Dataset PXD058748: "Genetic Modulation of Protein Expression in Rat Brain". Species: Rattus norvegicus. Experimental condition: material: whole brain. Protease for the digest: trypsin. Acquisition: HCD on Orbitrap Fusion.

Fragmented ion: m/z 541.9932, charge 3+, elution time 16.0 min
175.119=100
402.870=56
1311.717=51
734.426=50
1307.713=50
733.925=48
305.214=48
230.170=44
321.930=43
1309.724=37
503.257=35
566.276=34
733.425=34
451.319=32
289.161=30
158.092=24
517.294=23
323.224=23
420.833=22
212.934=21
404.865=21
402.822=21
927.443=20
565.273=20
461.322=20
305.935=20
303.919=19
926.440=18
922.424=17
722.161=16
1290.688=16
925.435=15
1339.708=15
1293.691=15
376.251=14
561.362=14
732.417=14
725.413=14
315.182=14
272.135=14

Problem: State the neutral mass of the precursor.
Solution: Take the m/z, subtract 1.00728, multiply what remains by 3, and you get 1622.958 Da.

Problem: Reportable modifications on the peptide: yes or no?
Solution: Yes. What should be reported: a TMTpro tag on the N-terminus and a TMTpro tag on K2.

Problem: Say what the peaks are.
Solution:
mz,ion
158.092,y1-NH3
175.119,y1
305.214,cleaved tag
376.251,b1
461.322,b3^2
503.257,y4
561.362,b5^2

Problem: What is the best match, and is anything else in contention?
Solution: (tmtpro)-AK(tmtpro)LAEQAER, 0.98

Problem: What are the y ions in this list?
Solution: y1 and y4.